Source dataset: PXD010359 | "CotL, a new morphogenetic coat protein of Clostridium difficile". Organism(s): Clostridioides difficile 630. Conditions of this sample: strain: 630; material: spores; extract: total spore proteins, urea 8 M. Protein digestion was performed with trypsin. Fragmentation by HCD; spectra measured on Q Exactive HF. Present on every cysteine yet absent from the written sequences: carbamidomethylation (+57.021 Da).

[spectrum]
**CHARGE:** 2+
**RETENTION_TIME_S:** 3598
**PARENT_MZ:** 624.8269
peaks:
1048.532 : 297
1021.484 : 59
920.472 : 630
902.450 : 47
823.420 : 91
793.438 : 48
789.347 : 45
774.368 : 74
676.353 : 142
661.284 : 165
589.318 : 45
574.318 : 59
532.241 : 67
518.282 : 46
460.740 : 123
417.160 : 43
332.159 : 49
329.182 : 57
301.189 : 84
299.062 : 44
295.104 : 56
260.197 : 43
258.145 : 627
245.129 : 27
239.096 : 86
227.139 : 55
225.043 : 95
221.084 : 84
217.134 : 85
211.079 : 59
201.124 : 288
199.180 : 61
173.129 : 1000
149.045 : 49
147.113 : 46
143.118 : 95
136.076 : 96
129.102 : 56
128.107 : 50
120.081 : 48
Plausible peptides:
* SIGAPFSAEEIK (prob. 99%)
Mods: none | Chemical formula: C56H89N13O19 | Intensity explained: 78% | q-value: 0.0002 | Protein match: Metallo-beta-lactamase superfamily protein (CD630_08290, Q18A27) | Taxon: Clostridioides difficile | Measured neutral mass: 1247.639 Da | Order taken from the database: S1-I2
Ion assignments: a2 (173.129); y8 (920.472); b3 (258.145); y10 (1048.532); b2 (201.124); int PFSAEE (661.284); y6 (676.353); y8(2+) (460.740); y7 (823.420); int PF-CO (217.134); a4 (301.189); int PFSAE (532.241); b4 (329.182); y1-H2O (129.102); int PFS (332.159); immonium F (120.081); y4 (518.282); y1 (147.113); y5 (589.318); y2 (260.197); int SAEE (417.160); int PF (245.129)